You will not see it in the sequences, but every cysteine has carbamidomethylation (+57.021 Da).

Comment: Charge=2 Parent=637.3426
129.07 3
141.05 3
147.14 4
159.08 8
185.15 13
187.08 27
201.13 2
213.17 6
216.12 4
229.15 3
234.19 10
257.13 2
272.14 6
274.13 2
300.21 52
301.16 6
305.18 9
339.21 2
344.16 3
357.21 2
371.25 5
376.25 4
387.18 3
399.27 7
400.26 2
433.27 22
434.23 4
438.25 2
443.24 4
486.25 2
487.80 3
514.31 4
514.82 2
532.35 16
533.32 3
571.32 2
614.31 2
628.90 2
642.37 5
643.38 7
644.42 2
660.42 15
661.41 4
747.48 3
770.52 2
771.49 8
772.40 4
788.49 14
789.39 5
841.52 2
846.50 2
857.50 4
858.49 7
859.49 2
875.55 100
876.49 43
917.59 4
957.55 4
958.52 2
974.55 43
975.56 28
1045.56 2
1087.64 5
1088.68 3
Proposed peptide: GEIVSQQVGAASK, 99%
Mods: none
Formula: C53H92N16O20
Monoisotopic mass: 1272.6674 Da
Mass error: +2.6 ppm
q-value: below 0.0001
Annotation:
147.14,y1
234.19,y2
305.18,y3
376.25,y4
433.27,y5
532.35,y6
660.42,y7
788.49,y8
875.55,y9
438.25,y9²⁺
974.55,y10
487.80,y10²⁺
1087.64,y11
187.08,b2
300.21,b3
399.27,b4
486.25,b5
614.31,b6
841.52,b8
129.07,y1-H2O
216.12,y2-H2O
514.31,y6-H2O
642.37,y7-H2O
643.38,y7-NH3
770.52,y8-H2O
771.49,y8-NH3
857.50,y9-H2O
858.49,y9-NH3
957.55,y10-NH3
159.08,a2
272.14,a3
371.25,a4
400.26,b4 M+1
434.23,y5 M+1
533.32,y6 M+1
644.42,y7-NH3 M+1
661.41,y7 M+1
772.40,y8-NH3 M+1
789.39,y8 M+1
859.49,y9-NH3 M+1
876.49,y9 M+1
958.52,y10-NH3 M+1
975.56,y10 M+1
1088.68,y11 M+1

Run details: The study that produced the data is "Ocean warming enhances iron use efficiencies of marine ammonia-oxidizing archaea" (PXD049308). The sample is from Nitrosopumilus maritimus SCM1. Experimental condition: strain: SCM1; material: whole cells; medium: trace metal clean medium with 1 mM ammonia. The proteins underwent trypsin digestion. Data were collected on Orbitrap Fusion. MS2 resolution: low (0.5 m/z tolerance).